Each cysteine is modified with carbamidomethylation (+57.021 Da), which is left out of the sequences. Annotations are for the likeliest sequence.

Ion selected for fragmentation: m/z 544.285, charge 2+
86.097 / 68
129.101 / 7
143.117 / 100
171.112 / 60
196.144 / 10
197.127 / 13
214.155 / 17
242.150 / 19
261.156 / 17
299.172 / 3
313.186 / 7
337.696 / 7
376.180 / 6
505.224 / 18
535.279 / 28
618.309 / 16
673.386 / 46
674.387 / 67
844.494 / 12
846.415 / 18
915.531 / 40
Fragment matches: 86.097 (imm(L/I)); 535.279 (precursor-H2O(2+)); 242.150 (b2); 505.224 (y5); 846.415 (y8); 261.156 (y3); 214.155 (a2); 618.309 (y6); 129.101 (y1-H2O); 376.180 (y4)
Suggested sequence: QIDLIEDGGK
Estimated probability: 99%
Modifications: none
Chemical formula: C46H78N12O18
Calculated monoisotopic mass: 1086.5557 Da
Share of listed intensity explained: 37%
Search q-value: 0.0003
Protein match: Aspartyl/glutamyl-tRNA(Asn/Gln) amidotransferase subunit B (gatB, Q88PC0)
Protein's organism: Pseudomonas putida
Observed mass: 1086.555 Da
Order taken from the database: Q1-I2, D3-L4, G8-K10

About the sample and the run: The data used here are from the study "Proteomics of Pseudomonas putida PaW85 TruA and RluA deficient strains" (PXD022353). Sampled organism(s): Pseudomonas putida KT2440. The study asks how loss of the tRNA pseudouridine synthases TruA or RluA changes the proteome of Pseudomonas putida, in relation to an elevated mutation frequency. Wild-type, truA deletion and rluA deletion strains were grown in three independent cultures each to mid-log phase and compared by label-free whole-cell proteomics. Recorded for this sample: strain: PaW85 (KT2440 isogenic); material: whole cells; genotype: rluA deletion; medium: M9 glucose + casamino acids; time: mid-log phase. Proteolysis: trypsin. Spectra were acquired on LTQ Orbitrap XL.